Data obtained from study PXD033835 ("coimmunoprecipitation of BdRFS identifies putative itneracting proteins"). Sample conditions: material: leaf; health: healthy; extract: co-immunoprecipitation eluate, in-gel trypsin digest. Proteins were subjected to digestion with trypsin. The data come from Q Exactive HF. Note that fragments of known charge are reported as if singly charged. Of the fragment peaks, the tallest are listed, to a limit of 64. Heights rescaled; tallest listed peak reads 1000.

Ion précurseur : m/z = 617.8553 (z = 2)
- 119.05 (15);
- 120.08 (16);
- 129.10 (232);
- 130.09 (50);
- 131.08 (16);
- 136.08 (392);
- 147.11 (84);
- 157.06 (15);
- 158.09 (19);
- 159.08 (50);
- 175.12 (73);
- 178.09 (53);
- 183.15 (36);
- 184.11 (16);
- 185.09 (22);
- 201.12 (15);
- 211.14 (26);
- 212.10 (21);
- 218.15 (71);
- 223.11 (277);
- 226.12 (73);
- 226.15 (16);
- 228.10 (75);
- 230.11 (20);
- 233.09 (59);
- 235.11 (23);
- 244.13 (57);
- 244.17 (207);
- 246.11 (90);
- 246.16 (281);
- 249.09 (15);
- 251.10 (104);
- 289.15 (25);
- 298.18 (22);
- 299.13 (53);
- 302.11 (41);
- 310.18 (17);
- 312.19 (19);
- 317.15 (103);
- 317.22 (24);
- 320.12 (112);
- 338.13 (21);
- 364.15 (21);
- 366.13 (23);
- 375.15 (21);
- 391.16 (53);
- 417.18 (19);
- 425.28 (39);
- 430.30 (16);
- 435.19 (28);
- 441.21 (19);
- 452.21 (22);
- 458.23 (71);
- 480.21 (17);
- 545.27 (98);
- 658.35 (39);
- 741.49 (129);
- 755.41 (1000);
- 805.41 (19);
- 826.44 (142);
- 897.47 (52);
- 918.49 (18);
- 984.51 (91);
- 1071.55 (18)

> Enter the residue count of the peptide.
11 amino acid residues.

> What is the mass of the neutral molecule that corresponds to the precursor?
1233.696 Da [(m/z − 1.00728) × 2].

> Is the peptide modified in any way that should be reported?
No modifications to list.

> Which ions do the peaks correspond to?
147.11	y1
218.15	y2
317.22	y3
430.30	y4
741.49	y7
251.10	b2
366.13	b3
805.41	b7
918.49	b8
129.10	y1-18
130.09	y1-17
201.12	y2-17
233.09	b2-18
223.11	a2
338.13	a3
312.19	int PTI
425.28	int PTIL
136.08	immonium Y

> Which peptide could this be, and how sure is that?
SYDKPTILVAK
Chance of being right: 0.99

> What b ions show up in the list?
b2, b3, b7 and b8.

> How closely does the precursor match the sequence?
Computed m/z 617.8557, giving -0.7 ppm error.

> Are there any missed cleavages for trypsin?
None present.